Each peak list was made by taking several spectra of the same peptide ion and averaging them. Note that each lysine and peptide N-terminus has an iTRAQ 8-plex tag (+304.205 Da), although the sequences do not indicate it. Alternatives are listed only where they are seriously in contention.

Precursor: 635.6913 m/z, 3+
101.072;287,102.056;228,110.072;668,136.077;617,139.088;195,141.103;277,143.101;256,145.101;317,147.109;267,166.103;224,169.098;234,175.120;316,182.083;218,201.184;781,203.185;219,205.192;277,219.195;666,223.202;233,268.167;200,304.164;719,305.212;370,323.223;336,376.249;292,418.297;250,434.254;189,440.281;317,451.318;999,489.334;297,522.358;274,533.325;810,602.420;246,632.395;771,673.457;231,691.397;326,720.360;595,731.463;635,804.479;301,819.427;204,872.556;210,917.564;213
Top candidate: IDVVINQVTISDER (prob. 99%)
Modifications: only the fixed ones | Theoretical neutral mass: 1904.0522 Da | Backbone bonds with an ion: 8 of 13 | Protein: L-cystine-binding protein TcyJ (tcyJ, P0AEM9) | Protein's organism: Escherichia coli | Stretches of unproven order: I5-Q7, T9-D12
Peak identities:
ion	m/z
imm. Q	101.07
imm. E	102.06
y1	175.12
y2	304.16
tag ion	305.21
b1	418.30
b2	533.33
b3	632.40
y6	720.36
b4	731.46
y7	819.43

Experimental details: Taxonomy: Escherichia coli. Spectra were acquired by HCD fragmentation.